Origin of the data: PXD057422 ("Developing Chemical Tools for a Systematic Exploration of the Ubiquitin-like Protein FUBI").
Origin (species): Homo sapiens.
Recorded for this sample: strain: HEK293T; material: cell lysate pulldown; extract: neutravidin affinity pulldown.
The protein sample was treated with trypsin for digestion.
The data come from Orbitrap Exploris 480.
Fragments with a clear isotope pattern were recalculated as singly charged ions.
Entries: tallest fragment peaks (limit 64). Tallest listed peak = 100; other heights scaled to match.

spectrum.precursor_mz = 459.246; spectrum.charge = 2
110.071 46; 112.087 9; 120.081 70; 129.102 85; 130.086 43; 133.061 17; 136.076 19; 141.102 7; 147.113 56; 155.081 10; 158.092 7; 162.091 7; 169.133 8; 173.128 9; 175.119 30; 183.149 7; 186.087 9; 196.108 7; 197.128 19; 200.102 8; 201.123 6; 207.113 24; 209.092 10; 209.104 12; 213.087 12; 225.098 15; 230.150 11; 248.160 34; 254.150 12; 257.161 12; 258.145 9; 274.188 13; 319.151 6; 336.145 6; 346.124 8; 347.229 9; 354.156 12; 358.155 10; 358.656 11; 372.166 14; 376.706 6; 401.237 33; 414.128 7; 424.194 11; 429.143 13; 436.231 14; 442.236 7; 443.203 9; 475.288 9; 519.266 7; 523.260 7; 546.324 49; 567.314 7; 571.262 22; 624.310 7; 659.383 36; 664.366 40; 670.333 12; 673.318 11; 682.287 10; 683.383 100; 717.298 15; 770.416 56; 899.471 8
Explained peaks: 147.113 is y1 +K, 248.160 is y2 +T, 347.229 is y3 +V, 475.288 is y4 +Q, 546.324 is y5 +A, 683.383 is y6 +H, 770.416 is y7 +S, 372.166 is b3 +FSH, 443.203 is b4 +A, 571.262 is b5 +Q, 670.333 is b6 +V, 129.102 is y1-H2O, 130.086 is y1-NH3, 230.150 is y2-H2O, 376.706 is y7-H2O^2, 354.156 is b3-H2O, 207.113 is a2, 173.128 is VT-CO internal, 200.102 is AQ internal, 201.123 is VT internal, 209.104 is HA internal, 225.098 is SH internal, 424.194 is SHAQ internal, 436.231 is HAQV internal, 110.071 is immonium H, 120.081 is immonium F
Best match: FSHAQVTK
Confidence: 99%
Modified residues: none; Formula: C41H64N12O12; Monoisotopic mass: 916.4767 Da; Matched intensity: 61%; Cleavages seen: 7 of 7; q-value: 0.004; Taxon: Homo sapiens; Termini: one end was not made by the enzyme; Residues the ladder does not order: none